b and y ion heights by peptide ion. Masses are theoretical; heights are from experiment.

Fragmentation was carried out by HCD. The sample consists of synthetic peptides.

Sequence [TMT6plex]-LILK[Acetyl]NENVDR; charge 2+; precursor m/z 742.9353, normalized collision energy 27
ion at 175.119, 100 [y1]
ion at 290.146, 5 [y2]
ion at 343.254, 68 [b1]
ion at 389.214, 3 [y3]
ion at 427.289, 2 [b5++]
ion at 456.338, 48 [b2]
ion at 491.810, 6 [b6++]
ion at 503.257, 24 [y4]
ion at 548.832, 2 [b7++]
ion at 569.422, 27 [b3]
ion at 598.366, 11 [b8++]
ion at 632.300, 5 [y5]
ion at 739.528, 28 [b4]
ion at 746.343, 19 [y6]
ion at 853.571, 8 [b5]
ion at 916.448, 17 [y7]
ion at 982.613, 17 [b6]
ion at 1029.532, 33 [y8]
ion at 1096.656, 8 [b7]
ion at 1142.616, 41 [y9]
ion at 1195.725, 7 [b8]
ion at 1310.752, 37 [b9]

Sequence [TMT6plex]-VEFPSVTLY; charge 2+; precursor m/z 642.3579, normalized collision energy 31
ion at 182.081, 13 [y1]
ion at 295.165, 18 [y2]
ion at 458.281, 23 [b2]
ion at 495.281, 30 [y4]
ion at 605.350, 100 [b3]
ion at 789.434, 89 [b5]
ion at 888.503, 50 [b6]
ion at 989.551, 86 [b7]
ion at 1102.635, 10 [b8]

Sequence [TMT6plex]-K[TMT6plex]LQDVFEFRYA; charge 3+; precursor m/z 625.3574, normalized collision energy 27
ion at 253.118, 9 [y2]
ion at 294.218, 11 [b1++]
ion at 350.760, 12 [b2++]
ion at 414.789, 18 [b3++]
ion at 472.302, 100 [b4++]
ion at 521.837, 24 [b5++]
ion at 556.288, 50 [y4]
ion at 587.428, 1 [b1]
ion at 595.371, 19 [b6++]
ion at 659.892, 83 [b7++]
ion at 685.330, 3 [y5]
ion at 733.426, 4 [b8++]
ion at 832.399, 6 [y6]
ion at 931.467, 14 [y7]
ion at 1174.553, 2 [y9]

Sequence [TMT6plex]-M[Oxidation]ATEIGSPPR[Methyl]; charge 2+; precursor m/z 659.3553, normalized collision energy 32
ion at 189.135, 37 [y1]
ion at 286.187, 19 [y2]
ion at 377.206, 61 [b1]
ion at 383.240, 88 [y3]
ion at 448.243, 25 [b2]
ion at 470.272, 16 [y4]
ion at 527.294, 50 [y5]
ion at 549.290, 15 [b3]
ion at 640.378, 100 [y6]
ion at 678.333, 63 [b4]
ion at 769.420, 45 [y7]
ion at 791.417, 27 [b5]
ion at 848.439, 15 [b6]
ion at 870.468, 33 [y8]
ion at 935.471, 72 [b7]
ion at 941.505, 71 [y9]

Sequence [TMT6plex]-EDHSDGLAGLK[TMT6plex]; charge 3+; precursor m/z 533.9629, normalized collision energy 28
ion at 306.153, 8 [b3++]
ion at 309.213, 1 [y4++]
ion at 349.669, 9 [b4++]
ion at 376.276, 29 [y1]
ion at 407.182, 27 [b5++]
ion at 435.693, 100 [b6++]
ion at 474.240, 4 [b2]
ion at 489.360, 15 [y2]
ion at 492.235, 62 [b7++]
ion at 527.754, 48 [b8++]
ion at 546.381, 77 [y3]
ion at 556.265, 28 [b9++]
ion at 611.299, 7 [b3]
ion at 612.807, 4 [b10++]
ion at 617.418, 60 [y4]
ion at 698.331, 1 [b4]
ion at 730.502, 3 [y5]
ion at 787.524, 6 [y6]
ion at 813.358, 2 [b5]
ion at 870.379, 4 [b6]
ion at 902.551, 3 [y7]
ion at 983.463, 2 [b7]

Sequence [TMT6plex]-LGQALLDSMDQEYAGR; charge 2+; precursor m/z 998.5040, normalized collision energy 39
ion at 175.119, 29 [y1]
ion at 232.140, 12 [y2]
ion at 303.178, 10 [y3]
ion at 343.254, 46 [b1]
ion at 400.276, 30 [b2]
ion at 466.241, 38 [y4]
ion at 528.334, 60 [b3]
ion at 595.283, 5 [y5]
ion at 599.371, 60 [b4]
ion at 712.456, 46 [b5]
ion at 723.342, 100 [y6]
ion at 825.540, 23 [b6]
ion at 838.369, 7 [y7]
ion at 940.567, 49 [b7]
ion at 1027.599, 11 [b8]
ion at 1056.442, 74 [y9]
ion at 1158.639, 6 [b9]
ion at 1171.468, 14 [y10]
ion at 1273.666, 25 [b10]
ion at 1284.552, 15 [y11]
ion at 1397.637, 12 [y12]
ion at 1401.724, 5 [b11]
ion at 1468.674, 14 [y13]
ion at 1530.767, 8 [b12]
ion at 1653.754, 13 [y15]

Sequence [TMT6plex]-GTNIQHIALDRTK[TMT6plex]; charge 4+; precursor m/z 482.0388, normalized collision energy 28
ion at 317.216, 12 [y3++]
ion at 394.910, 38 [y8+++]
ion at 440.746, 38 [b6++]
ion at 466.790, 75 [y6++]
ion at 497.288, 12 [b7++]
ion at 502.282, 62 [b3]
ion at 523.332, 75 [y7++]
ion at 591.861, 100 [y8++]
ion at 615.366, 25 [b4]
ion at 655.891, 12 [y9++]
ion at 743.425, 25 [b5]

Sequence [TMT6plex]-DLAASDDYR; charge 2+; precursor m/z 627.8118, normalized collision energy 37
ion at 175.119, 14 [y1]
ion at 338.182, 100 [y2]
ion at 345.197, 19 [b1]
ion at 453.209, 9 [y3]
ion at 458.281, 10 [b2]
ion at 529.318, 15 [b3]
ion at 600.355, 10 [b4]
ion at 687.387, 3 [b5]
ion at 726.305, 2 [y6]
ion at 797.342, 3 [y7]
ion at 802.414, 9 [b6]
ion at 910.427, 6 [y8]
ion at 917.441, 26 [b7]
ion at 1080.505, 1 [b8]

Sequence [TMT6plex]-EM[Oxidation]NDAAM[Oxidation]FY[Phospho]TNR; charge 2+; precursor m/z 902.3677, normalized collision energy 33
ion at 175.119, 72 [y1]
ion at 289.162, 30 [y2]
ion at 359.213, 86 [b1]
ion at 390.210, 27 [y3]
ion at 506.248, 16 [b2]
ion at 620.291, 17 [b3]
ion at 633.239, 18 [y4]
ion at 735.318, 100 [b4]
ion at 780.308, 31 [y5]
ion at 806.355, 28 [b5]
ion at 877.392, 50 [b6]
ion at 927.343, 10 [y6]
ion at 998.380, 12 [y7]
ion at 1024.428, 14 [b7]
ion at 1069.417, 54 [y8]
ion at 1171.496, 5 [b8]
ion at 1184.444, 6 [y9]
ion at 1298.487, 6 [y10]
ion at 1629.616, 5 [b11]

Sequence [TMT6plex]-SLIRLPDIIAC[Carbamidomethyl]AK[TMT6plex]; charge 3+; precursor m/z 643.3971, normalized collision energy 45
ion at 317.202, 19 [b1]
ion at 350.239, 29 [b4++]
ion at 376.276, 41 [y1]
ion at 406.781, 3 [b5++]
ion at 430.286, 48 [b2]
ion at 447.313, 32 [y2]
ion at 455.308, 4 [b6++]
ion at 510.291, 2 [y7++]
ion at 512.821, 100 [b7++]
ion at 543.370, 30 [b3]
ion at 569.363, 14 [b8++]
ion at 607.344, 31 [y3]
ion at 625.905, 10 [b9++]
ion at 661.424, 7 [b10++]
ion at 678.381, 38 [y4]
ion at 699.471, 7 [b4]
ion at 741.439, 1 [b11++]
ion at 791.465, 14 [y5]
ion at 806.495, 1 [y12++]
ion at 812.556, 2 [b5]
ion at 904.549, 12 [y6]
ion at 1019.576, 3 [y7]
ion at 1024.635, 35 [b7]
ion at 1116.628, 7 [y8]
ion at 1137.719, 7 [b8]
ion at 1229.713, 1 [y9]
ion at 1250.803, 3 [b9]
ion at 1321.840, 1 [b10]